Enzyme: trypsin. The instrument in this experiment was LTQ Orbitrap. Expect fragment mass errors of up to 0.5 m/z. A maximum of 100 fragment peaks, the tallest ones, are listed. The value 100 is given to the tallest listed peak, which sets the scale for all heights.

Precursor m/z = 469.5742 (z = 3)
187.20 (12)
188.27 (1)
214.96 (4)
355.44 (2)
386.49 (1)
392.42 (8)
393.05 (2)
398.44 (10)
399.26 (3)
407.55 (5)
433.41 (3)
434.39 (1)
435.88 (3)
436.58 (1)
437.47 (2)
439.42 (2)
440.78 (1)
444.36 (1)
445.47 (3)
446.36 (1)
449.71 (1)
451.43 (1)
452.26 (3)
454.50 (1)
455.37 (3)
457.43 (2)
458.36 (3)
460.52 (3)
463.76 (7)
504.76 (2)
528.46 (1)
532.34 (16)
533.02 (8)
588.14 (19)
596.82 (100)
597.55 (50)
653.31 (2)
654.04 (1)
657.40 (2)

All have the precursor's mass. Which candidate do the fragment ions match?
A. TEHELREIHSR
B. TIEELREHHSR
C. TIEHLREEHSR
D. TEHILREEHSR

Option C: TIEHLREEHSR.

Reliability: 90%
Labelled peaks: {"y(6) 2+": 407.55, "y(8) 2+": 532.34, "y(9) 2+": 596.82, "y(10) 2+": 653.31, "b(8) 2+": 504.76, "a(2)": 187.20, "y(9) 3+ or y(6)-H2O 2+": 398.44, "y(9)-H2O 2+ or y(9)-NH3 2+": 588.14}